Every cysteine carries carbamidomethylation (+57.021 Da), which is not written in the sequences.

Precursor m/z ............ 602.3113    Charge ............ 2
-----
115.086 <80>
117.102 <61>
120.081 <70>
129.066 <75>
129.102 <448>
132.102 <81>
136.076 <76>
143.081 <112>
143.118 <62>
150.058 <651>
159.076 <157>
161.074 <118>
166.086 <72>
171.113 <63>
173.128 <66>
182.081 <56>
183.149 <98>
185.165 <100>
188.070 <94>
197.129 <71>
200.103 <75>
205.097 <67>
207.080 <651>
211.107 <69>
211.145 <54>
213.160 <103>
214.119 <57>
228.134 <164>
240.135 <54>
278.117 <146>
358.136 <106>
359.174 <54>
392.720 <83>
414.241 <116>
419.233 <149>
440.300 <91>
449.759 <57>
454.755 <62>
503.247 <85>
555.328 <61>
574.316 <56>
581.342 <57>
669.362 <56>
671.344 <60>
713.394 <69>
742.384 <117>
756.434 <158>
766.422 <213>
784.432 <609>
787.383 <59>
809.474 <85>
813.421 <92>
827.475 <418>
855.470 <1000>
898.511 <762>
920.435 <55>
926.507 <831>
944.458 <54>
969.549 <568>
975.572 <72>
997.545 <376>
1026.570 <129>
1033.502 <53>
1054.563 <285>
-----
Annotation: b9 855.470, b10 926.507, a10 898.511, y2 207.080, y1 150.058, b8 784.432, a11 969.549, a9 827.475, b11 997.545, b12 1054.563, b8-18 766.422, a8 756.434, internal GT 159.076, b9-18(2+) 419.233, y3 278.117, a12 1026.570, internal AA 143.081, b4 440.300, b8(2+) 392.720, internal AA-28 115.086, internal AAG 200.103, internal AG 129.066, b7 713.394, b2 171.113, b10-18(2+) 454.755, a2 143.118, b5 555.328, internal AAA 214.119, y10 920.435, y11 1033.502
Best candidate: GLIRDGTAAAAGM
Match confidence: almost certain
Calculated mass: 1202.6078 Da
Bonds covered: 10 of 12
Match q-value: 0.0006
Source protein: RRM domain-containing protein (rbm-28, O62325)
Residues: 370-382
Taxon: Caenorhabditis elegans
Observed mass: 1202.608 Da

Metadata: The sample comes from Caenorhabditis elegans. Sample conditions: strain: syp-4::ha(ie29); gfp::cosa-1(meIs8); genotype: HA-tagged SYP-4, GFP-tagged COSA-1; material: meiotic nuclei from germline; time: young adult (48 hours after L1); medium: peptone-enriched nematode growth medium with E. coli OP50; treatment: bait: anti-HA antibody (SYP-4::HA); extract: anti-HA immunoprecipitation, in-gel digestion. Peptides were generated by digestion with chymotrypsin.